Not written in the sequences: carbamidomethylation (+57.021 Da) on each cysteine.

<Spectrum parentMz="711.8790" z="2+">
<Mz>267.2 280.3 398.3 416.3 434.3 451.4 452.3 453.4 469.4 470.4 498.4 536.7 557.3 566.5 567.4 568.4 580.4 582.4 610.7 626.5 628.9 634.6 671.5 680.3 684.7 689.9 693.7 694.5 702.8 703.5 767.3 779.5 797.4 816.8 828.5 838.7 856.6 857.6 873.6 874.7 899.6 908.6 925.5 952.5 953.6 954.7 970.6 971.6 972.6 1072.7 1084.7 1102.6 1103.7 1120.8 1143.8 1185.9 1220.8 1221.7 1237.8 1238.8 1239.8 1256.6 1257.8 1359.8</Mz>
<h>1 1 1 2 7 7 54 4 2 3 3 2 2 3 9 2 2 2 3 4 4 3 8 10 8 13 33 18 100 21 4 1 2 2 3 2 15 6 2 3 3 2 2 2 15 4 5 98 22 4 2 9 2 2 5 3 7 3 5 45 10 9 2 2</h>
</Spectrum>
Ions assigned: 452.3 (y_3+ +MK[Label:13C(6)15N(2)]R[Label:13C(6)15N(4)]); 567.4 (y_4+ +D); 797.4 (y_6+ +TE); 925.5 (y_7+ +Q); 1072.7 (y_8+ +F); 1143.8 (y_9+ +A); 1256.6 (y_10+ +L); 628.9 (y_10++); 280.3 (b_2+ +R[Label:13C(6)15N(4)]L); 498.4 (b_4+ +AF); 626.5 (b_5+ +Q); 856.6 (b_7+ +TE); 971.6 (b_8+ +D); 1102.6 (b_9+ +M); 1238.8 (b_10+ +K[Label:13C(6)15N(2)]); 434.3 (y_3-H2O+); 779.5 (y_6-H2O+); 838.7 (b_7-H2O+); 953.6 (b_8-H2O+); 1084.7 (b_9-H2O+); 1220.8 (b_10-H2O+); 470.4 (a_4+); 828.5 (a_7+); 702.8 (precursor-H2O++); 453.4 (y_3+ iso1); 568.4 (y_4+ iso1); 857.6 (b_7+ iso1); 972.6 (b_8+ iso1); 1103.7 (b_9+ iso1); 1239.8 (b_10+ iso1); 1257.8 (y_10+ iso1)
First choice: R[Label:13C(6)15N(4)]LAFQTEDMK[Label:13C(6)15N(2)]R[Label:13C(6)15N(4)]
Match confidence: near certain
PTMs: a heavy SILAC label on R1, a heavy SILAC label on K10 and a heavy SILAC label on R11; Formula: C41[13C]18H99N9[15N]10O18S; Precursor mass error: -0.6 ppm; Matched intensity: 71%; Backbone bonds with an ion: 9 of 10; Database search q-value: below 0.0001; Protein match: Uncharacterized protein (NWMN_1102, A0A0H3KFX5); Position in protein: 113-123; Organism: Staphylococcus aureus; Observed mass: 1421.743 Da

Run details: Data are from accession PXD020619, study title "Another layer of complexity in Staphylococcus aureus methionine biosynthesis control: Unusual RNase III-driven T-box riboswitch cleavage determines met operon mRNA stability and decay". Species sampled: Staphylococcus aureus subsp. aureus str. Newman. Experimental condition: strain: Newman; material: cells; medium: chemically defined medium without methionine; treatment: methionine addition after methionine deprivation; dose: 10 mM methionine. Proteolysis: trypsin. Low-resolution MS/MS; allow 0.5 m/z on fragment masses.